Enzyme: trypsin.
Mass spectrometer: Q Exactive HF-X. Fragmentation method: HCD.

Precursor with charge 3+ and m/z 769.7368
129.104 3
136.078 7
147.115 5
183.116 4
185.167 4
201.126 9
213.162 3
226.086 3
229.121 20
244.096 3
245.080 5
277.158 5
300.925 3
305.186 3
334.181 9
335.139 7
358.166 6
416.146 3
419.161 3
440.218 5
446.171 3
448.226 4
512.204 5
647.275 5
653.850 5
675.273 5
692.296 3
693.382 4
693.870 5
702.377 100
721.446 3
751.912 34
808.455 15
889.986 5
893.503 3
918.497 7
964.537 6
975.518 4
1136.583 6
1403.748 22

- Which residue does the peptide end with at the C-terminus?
  Lysine, i.e. K.

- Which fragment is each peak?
  * 702.377 = y14 2+
* 751.912 = y15 2+
* 1403.748 = y14
* 229.121 = b2
* 808.455 = y16 2+
* 201.126 = a2
* 334.181 = GYI internal
* 918.497 = y18 2+
* 136.078 = Y immonium
* 335.139 = NGY internal
* 964.537 = y9
* 1136.583 = y11
* 358.166 = b3
* 675.273 = b6-NH3
* 440.218 = PGLGD internal
* 693.870 = y14-NH3 2+
* 512.204 = b5-NH3
* 245.080 = DE internal
* 889.986 = y17 2+
* 653.850 = y13 2+
* 277.158 = YI internal
* 147.115 = y1
* 185.167 = IV-CO internal
* 448.226 = NGYI internal
* 975.518 = y19 2+
* 244.096 = EN internal
* 416.146 = DENG internal
* 305.186 = y3
* 721.446 = y6
* 692.296 = b6
* 226.086 = EN-H2O internal
* 129.104 = y1-H2O
* 893.503 = y8
* 213.162 = IV internal

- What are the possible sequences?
  LDENGYIVPGLGDAGDRLFGTK - confident

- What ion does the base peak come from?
  The peak at m/z 702.377 comes from y14 2+, that is, the last 14 residues (PGLGDAGDRLFGTK), charge 2+.

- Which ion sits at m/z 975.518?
  Identity of m/z 975.518: y19 2+ - the last 19 residues (NGYIVPGLGDAGDRLFGTK), charge 2+.

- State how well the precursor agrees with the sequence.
  We calculate m/z 769.7254, so the error is +14.9 ppm.